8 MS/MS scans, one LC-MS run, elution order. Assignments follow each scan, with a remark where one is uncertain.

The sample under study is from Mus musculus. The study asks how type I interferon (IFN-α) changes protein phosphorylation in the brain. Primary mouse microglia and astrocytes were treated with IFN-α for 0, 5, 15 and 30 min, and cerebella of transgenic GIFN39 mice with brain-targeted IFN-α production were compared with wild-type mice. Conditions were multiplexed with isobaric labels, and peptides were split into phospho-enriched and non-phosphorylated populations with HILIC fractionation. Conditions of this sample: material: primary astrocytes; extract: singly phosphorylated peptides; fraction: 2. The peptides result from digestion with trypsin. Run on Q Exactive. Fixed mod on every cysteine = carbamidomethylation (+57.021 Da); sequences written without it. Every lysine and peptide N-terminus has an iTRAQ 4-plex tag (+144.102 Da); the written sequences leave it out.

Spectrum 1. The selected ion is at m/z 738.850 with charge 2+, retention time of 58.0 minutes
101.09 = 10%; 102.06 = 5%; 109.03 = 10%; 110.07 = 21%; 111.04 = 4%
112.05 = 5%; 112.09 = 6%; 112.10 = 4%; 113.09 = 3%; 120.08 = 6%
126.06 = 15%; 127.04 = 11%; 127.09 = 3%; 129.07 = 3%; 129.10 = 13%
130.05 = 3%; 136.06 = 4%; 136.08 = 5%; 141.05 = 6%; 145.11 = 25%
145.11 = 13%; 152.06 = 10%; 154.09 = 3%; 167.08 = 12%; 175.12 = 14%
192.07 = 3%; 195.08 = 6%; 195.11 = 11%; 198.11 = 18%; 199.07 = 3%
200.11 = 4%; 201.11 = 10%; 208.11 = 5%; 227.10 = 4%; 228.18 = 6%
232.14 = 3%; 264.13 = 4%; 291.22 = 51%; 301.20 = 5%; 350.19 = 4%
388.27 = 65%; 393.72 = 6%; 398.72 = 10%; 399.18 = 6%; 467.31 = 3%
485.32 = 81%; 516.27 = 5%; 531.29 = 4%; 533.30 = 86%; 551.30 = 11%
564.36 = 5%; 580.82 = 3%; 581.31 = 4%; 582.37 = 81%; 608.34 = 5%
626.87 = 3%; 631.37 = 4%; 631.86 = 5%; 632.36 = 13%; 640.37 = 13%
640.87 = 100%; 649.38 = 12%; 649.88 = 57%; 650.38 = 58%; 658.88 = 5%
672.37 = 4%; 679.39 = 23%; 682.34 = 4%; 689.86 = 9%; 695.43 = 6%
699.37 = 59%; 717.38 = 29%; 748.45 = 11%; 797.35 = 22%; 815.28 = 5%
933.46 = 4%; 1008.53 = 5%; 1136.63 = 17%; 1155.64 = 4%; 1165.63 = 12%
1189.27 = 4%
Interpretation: RYS[Phospho]PS[Phospho]PPPK
Assignment confidence: 98%
Alternatives: none close
Stretches of unproven order: R1-S5
Peak annotations:
112.09	imm. R-NH3
136.08	imm. Y
145.11	intact tag
291.22	y1
388.27	y2
399.18	b5-H3PO4^2
467.31	y3-H2O
485.32	y3
533.30	b3-H3PO4
564.36	y4-H2O
582.37	y4
689.86	precursor-H3PO4^2
748.45	y6-H3PO4
797.35	b5-H3PO4

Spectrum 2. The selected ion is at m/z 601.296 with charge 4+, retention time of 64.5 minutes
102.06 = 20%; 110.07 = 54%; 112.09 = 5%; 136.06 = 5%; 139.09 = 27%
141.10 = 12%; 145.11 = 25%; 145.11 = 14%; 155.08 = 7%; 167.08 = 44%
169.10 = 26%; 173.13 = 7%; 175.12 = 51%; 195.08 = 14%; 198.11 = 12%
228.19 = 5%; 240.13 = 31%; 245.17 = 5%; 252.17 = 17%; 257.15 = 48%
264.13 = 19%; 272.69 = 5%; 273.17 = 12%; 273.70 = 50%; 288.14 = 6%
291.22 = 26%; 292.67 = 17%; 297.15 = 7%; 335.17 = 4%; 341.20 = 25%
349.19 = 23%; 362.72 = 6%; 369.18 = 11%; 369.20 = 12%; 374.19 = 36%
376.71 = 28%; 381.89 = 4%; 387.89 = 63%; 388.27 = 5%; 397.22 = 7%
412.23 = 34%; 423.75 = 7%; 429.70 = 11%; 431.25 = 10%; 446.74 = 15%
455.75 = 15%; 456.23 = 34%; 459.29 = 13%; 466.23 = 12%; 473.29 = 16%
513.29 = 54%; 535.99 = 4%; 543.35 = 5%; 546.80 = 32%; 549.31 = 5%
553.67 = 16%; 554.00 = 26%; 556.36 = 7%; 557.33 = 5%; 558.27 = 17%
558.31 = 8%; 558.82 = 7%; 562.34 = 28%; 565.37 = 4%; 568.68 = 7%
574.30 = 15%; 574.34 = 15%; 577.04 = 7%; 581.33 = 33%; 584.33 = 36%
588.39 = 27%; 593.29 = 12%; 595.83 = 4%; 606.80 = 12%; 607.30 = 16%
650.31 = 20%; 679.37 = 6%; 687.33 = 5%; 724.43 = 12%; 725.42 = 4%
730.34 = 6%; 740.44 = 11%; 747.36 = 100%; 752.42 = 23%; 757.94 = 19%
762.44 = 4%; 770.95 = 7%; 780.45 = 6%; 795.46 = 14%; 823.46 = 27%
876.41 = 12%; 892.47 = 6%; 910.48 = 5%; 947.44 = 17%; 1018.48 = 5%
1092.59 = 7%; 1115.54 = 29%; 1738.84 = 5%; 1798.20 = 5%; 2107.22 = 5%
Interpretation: RPDAPAASLS[Phospho]PPAAEPGHSGHR
Assignment confidence: 90%
Alternatives: RPDAPAAS[Phospho]LSPPAAEPGHSGHR - 10%
Stretches of unproven order: R1-D3, L9-S10, G20-H21
Peak annotations (first sequence):
102.06	imm. E
110.07	imm. H
112.09	imm. R-NH3
141.10	int. AP-CO
145.11	intact tag
155.08	int. PG
169.10	int. AP
175.12	y1
240.13	int. APA
257.15	b3^2
288.14	y5-H2O^2
292.67	b4^2
297.15	y5^2
341.20	b5^2
369.18	int. PAAE
369.20	y3
374.19	y7^2
376.71	b6^2
412.23	b7^2
429.70	y8-H2O^2
446.74	b8-H2O^2
455.75	b8^2
456.23	y4
466.23	int. PPAAE
513.29	b3
546.80	b10-H3PO4^2
558.27	y11^2
584.33	b4
593.29	y5
606.80	y12^2
607.30	y12^2 13C
650.31	y6
679.37	b13-H3PO4^2
724.43	a6
730.34	y7-NH3
747.36	y7
752.42	b6
795.46	a7
823.46	b7
876.41	y8
892.47	b8-H2O
947.44	y9
1018.48	y10
1092.59	b10-H3PO4
1115.54	y11

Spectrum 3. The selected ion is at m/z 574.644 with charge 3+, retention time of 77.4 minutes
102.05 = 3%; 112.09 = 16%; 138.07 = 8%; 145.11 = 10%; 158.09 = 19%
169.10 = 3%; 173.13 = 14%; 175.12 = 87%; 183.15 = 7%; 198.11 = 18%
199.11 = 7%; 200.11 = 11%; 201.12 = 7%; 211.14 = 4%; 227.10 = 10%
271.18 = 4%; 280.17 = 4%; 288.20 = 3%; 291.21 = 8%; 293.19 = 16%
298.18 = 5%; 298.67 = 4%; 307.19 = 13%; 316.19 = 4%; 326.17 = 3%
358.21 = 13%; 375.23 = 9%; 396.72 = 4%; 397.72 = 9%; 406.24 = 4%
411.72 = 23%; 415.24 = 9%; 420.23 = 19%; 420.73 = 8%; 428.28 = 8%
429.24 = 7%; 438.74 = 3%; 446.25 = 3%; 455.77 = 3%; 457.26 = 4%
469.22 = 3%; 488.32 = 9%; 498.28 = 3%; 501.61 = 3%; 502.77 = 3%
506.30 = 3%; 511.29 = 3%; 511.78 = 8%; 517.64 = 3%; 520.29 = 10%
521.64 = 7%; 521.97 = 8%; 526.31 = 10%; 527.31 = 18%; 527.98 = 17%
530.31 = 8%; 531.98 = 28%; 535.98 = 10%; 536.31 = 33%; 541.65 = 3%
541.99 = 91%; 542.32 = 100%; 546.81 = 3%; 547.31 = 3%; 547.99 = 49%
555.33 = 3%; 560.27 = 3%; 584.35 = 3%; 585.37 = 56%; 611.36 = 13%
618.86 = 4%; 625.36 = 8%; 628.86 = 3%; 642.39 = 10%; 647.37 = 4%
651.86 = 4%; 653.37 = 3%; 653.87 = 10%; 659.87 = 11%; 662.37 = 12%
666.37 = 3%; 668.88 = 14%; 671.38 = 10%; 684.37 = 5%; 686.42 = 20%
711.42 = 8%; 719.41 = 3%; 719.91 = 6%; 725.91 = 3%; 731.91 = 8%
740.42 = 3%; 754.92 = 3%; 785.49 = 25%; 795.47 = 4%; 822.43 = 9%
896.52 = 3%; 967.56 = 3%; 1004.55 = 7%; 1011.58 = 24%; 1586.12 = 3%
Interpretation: RSS[Phospho]RPEVTPISLR
Assignment confidence: 75%
Alternatives: RS[Phospho]SRPEVTPISLR - 25%
Peak annotations (first sequence):
102.05	imm. E
112.09	imm. R-NH3
145.11	intact tag
158.09	y1-NH3
173.13	int. VT-CO
175.12	y1
183.15	int. PI-CO
199.11	int. TP
201.12	int. VT
211.14	int. PI
227.10	int. PE
271.18	y2-NH3
280.17	int. VTP-H2O
288.20	y2
293.19	y5^2
298.18	int. VTP
307.19	b4-H3PO4^2
326.17	int. PEV
358.21	y3-NH3
375.23	y3
420.23	b6-H3PO4^2
457.26	b3-H3PO4
469.22	b6^2
488.32	y4
506.30	y9^2
520.29	b8-H3PO4^2
541.99	precursor-H3PO4^3
542.32	precursor-H3PO4^3 13C
560.27	b8-H2O^2
584.35	y10^2
585.37	y5
618.86	y11-H3PO4^2
625.36	b10-H3PO4^2
662.37	y12-H3PO4^2
668.88	b11-H3PO4^2
686.42	y6
785.49	y7
896.52	y8-H2O
1011.58	y9

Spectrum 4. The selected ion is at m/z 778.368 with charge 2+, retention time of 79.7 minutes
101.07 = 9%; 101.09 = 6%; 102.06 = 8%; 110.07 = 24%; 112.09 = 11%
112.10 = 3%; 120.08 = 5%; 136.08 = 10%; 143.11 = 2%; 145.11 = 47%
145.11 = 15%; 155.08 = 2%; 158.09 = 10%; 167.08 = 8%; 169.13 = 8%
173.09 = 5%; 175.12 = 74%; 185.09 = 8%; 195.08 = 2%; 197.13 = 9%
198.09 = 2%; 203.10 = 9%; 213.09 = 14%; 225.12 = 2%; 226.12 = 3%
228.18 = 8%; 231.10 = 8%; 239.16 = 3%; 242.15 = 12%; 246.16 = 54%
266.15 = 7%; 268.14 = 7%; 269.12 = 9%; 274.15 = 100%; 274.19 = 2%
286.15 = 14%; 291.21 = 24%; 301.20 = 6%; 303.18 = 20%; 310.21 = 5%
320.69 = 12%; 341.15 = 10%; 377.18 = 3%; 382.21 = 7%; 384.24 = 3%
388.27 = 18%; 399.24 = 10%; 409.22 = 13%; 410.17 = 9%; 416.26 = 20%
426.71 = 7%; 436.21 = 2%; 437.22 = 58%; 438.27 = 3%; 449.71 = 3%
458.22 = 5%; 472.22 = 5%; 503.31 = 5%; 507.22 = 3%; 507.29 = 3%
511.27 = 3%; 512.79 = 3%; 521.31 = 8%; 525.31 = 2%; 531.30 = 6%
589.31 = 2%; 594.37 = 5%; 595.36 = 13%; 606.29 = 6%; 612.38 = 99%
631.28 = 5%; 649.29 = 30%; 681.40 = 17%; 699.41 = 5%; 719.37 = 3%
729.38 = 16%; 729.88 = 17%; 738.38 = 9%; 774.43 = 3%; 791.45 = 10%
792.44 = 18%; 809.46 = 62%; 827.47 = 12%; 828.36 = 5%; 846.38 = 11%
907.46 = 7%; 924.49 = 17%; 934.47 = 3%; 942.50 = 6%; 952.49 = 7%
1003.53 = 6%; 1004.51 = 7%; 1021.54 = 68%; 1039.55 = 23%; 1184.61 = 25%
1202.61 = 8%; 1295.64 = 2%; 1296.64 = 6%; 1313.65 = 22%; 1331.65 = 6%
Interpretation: EYPDQS[Phospho]PVLQR
Assignment confidence: 99%
Alternatives: none close
Stretches of unproven order: P3-D4, Q5-S6, P7-V8
Peak annotations:
101.07	imm. Q
102.06	imm. E
112.09	imm. R-NH3
136.08	imm. Y
145.11	intact tag
158.09	y1-NH3
169.13	int. PV-CO
175.12	y1
185.09	int. PD-CO
197.13	int. PV
213.09	int. PD
242.15	int. LQ
246.16	a1
274.15	b1
286.15	y2-NH3
303.18	y2
310.21	int. PVL
341.15	int. PDQ
399.24	y3-NH3
409.22	a2
416.26	y3
437.22	b2
438.27	int. PVLQ
511.27	y9-H3PO4^2
595.36	y5-NH3
612.38	y5
631.28	b4-H2O
649.29	b4
681.40	y6-H3PO4
729.38	precursor-H3PO4^2
729.88	precursor-H3PO4^2 13C
809.46	y7-H3PO4
846.38	b6-H3PO4
924.49	y8-H3PO4
1021.54	y9-H3PO4
1184.61	y10-H3PO4

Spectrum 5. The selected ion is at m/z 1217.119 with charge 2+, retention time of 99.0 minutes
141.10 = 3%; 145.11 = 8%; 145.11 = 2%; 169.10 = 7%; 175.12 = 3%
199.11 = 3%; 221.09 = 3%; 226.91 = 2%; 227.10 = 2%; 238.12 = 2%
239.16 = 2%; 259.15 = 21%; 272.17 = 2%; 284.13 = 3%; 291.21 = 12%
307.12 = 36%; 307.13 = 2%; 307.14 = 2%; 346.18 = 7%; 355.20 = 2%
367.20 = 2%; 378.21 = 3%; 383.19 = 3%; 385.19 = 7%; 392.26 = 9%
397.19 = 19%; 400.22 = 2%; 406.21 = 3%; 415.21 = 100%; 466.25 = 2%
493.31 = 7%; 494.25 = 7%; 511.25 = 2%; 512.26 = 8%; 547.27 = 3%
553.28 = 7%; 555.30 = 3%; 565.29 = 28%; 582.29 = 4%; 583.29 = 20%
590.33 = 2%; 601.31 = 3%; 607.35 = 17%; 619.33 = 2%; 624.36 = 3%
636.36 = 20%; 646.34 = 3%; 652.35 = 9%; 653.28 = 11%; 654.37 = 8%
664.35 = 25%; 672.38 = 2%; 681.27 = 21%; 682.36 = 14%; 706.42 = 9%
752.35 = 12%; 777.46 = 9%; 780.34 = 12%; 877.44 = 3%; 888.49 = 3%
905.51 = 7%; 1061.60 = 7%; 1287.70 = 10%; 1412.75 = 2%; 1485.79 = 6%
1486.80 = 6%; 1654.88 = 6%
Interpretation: NSS[Phospho]PAVPAPTPEGVQAVNTTK
Assignment confidence: 99%
Alternatives: none close
Stretches of unproven order: S3-A5, P7-A8, P9-T10, P11-E12, G13-V14
Peak annotations:
141.10	int. PA-CO
145.11	intact tag
169.10	int. PA
199.11	int. PT
227.10	int. PE
259.15	b1
284.13	int. PEG
291.21	y1
346.18	b2
367.20	int. PAPT
383.19	int. PEGV
392.26	y2
415.21	b3-H3PO4
493.31	y3
511.25	int. PEGVQ
512.26	b4-H3PO4
582.29	int. PEGVQA
583.29	b5-H3PO4
590.33	y4-NH3
607.35	y4
653.28	a5
681.27	b5
682.36	b6-H3PO4
706.42	y5
752.35	a6
777.46	y6
780.34	b6
888.49	y7-NH3
905.51	y7
1061.60	y9
1287.70	y11
1485.79	y13
1486.80	y13 13C

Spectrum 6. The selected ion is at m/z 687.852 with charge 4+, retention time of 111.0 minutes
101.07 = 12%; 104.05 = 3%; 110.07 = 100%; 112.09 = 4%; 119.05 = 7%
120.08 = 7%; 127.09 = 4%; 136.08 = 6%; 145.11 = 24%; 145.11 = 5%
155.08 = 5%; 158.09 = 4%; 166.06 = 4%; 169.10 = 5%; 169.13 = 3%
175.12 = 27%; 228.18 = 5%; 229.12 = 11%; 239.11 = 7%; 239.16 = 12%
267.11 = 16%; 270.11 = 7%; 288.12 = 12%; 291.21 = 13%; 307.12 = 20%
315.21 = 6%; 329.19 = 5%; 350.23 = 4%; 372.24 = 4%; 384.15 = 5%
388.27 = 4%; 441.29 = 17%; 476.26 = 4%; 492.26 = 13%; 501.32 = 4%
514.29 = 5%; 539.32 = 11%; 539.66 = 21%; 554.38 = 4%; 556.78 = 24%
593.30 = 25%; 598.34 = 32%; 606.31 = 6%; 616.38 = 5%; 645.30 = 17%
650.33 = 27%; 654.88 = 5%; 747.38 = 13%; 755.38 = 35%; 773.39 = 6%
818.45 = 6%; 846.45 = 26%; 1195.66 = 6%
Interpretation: GLYDGPVHEVMLPAKPGS[Phospho]GTQAR
Assignment confidence: 60%
Alternatives: GLYDGPVHEVMLPAKPGSGT[Phospho]QAR - 40%
Peak annotations (first sequence):
101.07	imm. Q
104.05	imm. M
110.07	imm. H
112.09	imm. R-NH3
127.09	int. GP-CO
136.08	imm. Y
145.11	intact tag
155.08	int. GP
158.09	y1-NH3
169.10	int. PA
175.12	y1
229.12	int. EV
239.11	int. HE-CO
267.11	int. HE
270.11	int. DGP
315.21	b2
441.29	int. PAK
492.26	b8^2
514.29	y9-H3PO4^2
554.38	int. LPAK
556.78	b9^2
593.30	b4
598.34	y11-H3PO4^2
606.31	b10^2
650.33	b5
654.88	y12-H3PO4^2
747.38	b6
755.38	y8-H3PO4
818.45	a7
846.45	b7
1195.66	y11-H3PO4

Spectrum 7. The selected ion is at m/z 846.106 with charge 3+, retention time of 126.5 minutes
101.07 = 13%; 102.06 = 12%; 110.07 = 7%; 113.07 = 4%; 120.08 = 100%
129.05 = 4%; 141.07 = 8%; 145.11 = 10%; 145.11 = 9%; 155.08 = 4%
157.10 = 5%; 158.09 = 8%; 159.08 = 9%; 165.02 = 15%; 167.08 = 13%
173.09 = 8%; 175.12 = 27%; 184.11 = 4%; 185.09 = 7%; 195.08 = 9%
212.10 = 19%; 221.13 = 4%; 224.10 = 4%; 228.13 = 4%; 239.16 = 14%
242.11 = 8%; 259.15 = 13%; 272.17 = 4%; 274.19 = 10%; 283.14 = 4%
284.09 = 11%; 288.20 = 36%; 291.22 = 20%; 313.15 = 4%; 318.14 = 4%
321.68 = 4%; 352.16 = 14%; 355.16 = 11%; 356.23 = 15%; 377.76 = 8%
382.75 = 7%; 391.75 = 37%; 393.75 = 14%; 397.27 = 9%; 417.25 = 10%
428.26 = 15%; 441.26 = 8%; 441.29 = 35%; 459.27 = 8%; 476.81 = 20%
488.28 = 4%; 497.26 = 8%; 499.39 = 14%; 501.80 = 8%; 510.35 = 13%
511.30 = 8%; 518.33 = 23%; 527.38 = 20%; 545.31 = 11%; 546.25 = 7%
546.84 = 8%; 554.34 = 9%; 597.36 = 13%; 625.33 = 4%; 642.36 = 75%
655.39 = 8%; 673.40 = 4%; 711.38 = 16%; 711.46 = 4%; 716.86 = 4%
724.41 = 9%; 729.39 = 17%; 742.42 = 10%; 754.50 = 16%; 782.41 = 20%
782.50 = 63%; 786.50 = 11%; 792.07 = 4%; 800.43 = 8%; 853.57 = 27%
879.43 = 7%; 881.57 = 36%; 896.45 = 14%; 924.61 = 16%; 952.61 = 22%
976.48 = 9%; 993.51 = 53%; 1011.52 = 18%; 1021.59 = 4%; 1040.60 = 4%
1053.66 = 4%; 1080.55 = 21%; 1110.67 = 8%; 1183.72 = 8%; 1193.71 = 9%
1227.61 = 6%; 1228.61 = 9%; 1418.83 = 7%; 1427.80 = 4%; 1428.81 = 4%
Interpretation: RLIPSAVATGTFSPNAS[Phospho]PGAEIR
Assignment confidence: 95%
Alternatives: none close
Stretches of unproven order: R1-I3, P4-S5, T11-S13, P14-S17
Peak annotations:
102.06	imm. E
120.08	imm. F
141.07	int. SA-H2O
145.11	intact tag
155.08	int. PG
157.10	int. PS-CO
158.09	y1-NH3
159.08	int. SA
167.08	int. PS-H2O
173.09	int. AT
175.12	y1
184.11	int. PN-CO
185.09	int. PS
212.10	int. PN
283.14	int. PNA
288.20	y2
321.68	y6^2
355.16	int. PGAE
356.23	b5^2
382.75	b6-H2O^2
391.75	b6^2
397.27	b2-NH3
417.25	y3
441.29	b7^2
476.81	b8^2
488.28	y4
497.26	y10-H3PO4^2
499.39	a3
510.35	b3-NH3
518.33	b9-H2O^2
527.38	b3
545.31	y5
546.25	y10^2
546.84	b10-H2O^2
597.36	b11-H2O^2
625.33	y6-NH3
642.36	y6
711.38	y7-H3PO4
711.46	b5
754.50	a6
782.41	y8-H3PO4
782.50	b6
853.57	a7
881.57	b7
896.45	y9-H3PO4
924.61	a8
952.61	b8
993.51	y10-H3PO4
1053.66	b9
1080.55	y11-H3PO4
1110.67	b10
1193.71	b11-H2O
1227.61	y12-H3PO4
1228.61	y12-H3PO4 13C
1427.80	b13-H2O
1428.81	b13-NH3

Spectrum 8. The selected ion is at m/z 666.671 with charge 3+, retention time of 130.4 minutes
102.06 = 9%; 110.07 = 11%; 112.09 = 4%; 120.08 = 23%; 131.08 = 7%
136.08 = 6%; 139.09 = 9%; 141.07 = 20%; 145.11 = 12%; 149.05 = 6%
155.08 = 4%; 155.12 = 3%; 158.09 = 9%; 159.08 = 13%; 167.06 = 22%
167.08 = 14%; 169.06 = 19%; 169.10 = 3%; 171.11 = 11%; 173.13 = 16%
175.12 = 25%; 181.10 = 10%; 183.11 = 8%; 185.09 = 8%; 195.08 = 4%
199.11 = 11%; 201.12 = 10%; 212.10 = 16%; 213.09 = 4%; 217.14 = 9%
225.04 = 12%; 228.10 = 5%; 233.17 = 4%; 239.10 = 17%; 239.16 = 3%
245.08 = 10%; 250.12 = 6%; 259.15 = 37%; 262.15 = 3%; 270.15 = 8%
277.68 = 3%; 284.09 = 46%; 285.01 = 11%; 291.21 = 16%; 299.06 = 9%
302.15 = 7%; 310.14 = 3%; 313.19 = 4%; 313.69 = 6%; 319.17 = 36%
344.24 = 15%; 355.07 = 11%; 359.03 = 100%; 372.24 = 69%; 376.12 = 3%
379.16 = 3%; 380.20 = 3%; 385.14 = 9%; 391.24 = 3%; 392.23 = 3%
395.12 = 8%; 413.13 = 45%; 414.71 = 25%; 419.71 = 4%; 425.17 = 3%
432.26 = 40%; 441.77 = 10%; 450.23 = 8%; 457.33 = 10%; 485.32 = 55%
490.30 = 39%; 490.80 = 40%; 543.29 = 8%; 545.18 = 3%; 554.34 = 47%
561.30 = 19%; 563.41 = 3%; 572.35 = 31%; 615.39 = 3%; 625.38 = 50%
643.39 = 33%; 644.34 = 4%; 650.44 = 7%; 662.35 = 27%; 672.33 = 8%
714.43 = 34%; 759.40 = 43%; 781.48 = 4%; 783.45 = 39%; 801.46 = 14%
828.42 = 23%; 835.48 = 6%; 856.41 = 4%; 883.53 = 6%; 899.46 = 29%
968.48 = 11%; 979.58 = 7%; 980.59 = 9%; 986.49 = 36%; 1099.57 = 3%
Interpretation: NIISAASLSAS[Phospho]PTELGSR
Assignment confidence: 99%
Alternatives: none close
Stretches of unproven order: L8-S11
Peak annotations:
102.06	imm. E
112.09	imm. R-NH3
131.08	int. SA-CO
141.07	int. SA-H2O
145.11	intact tag
158.09	y1-NH3
159.08	int. SA
171.11	int. LG
173.13	int. IS-CO
175.12	y1
181.10	int. PT-H2O
183.11	int. IS-H2O
199.11	int. PT
201.12	int. IS
259.15	b1
262.15	y2
302.15	y3-NH3
319.17	y3
344.24	a2
372.24	b2
380.20	y7^2
414.71	y8-H3PO4^2
432.26	y4
450.23	y9-H3PO4^2
457.33	a3
485.32	b3
543.29	y5-H2O
554.34	b4-H2O
561.30	y5
572.35	b4
615.39	a5
625.38	b5-H2O
643.39	b5
644.34	y6-H2O
662.35	y6
714.43	b6
759.40	y7
783.45	b7-H2O
801.46	b7
828.42	y8-H3PO4
899.46	y9-H3PO4
986.49	y10-H3PO4
1099.57	y11-H3PO4